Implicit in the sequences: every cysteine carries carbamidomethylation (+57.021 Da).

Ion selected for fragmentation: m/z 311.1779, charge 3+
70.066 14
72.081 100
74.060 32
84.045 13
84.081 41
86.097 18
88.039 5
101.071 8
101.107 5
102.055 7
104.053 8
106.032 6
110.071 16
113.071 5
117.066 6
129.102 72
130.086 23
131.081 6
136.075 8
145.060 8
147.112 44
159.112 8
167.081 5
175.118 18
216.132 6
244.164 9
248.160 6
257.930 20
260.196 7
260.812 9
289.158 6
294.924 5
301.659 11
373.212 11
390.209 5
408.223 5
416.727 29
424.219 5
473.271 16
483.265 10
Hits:
  VSGSKPTQK, 99%
Molecular formula: C39H70N12O14
Precursor error: -1.7 ppm
Intensity explained: 69%
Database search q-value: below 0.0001
Ion assignments: imm. P 70.066, imm. V 72.081, y1++ 74.060, imm. Q-NH3 84.045, imm. K-NH3 84.081, imm. Q 101.071, imm. K 101.107, internal SG-CO 117.066, y1-H2O 129.102, y1-NH3 130.086, internal SG 145.060, y1 147.112, a2 159.112, a3 216.132, y7++ 373.212, y8++ 416.727, y4 473.271

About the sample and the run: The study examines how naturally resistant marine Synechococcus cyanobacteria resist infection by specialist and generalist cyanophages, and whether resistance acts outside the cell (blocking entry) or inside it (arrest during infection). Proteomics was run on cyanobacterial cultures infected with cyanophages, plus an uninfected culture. Conditions of this sample: organism: Synechococcus; treatment: cyanophage infection. Protein cleavage by trypsin. Precursors were fragmented using HCD; instrument: Q Exactive.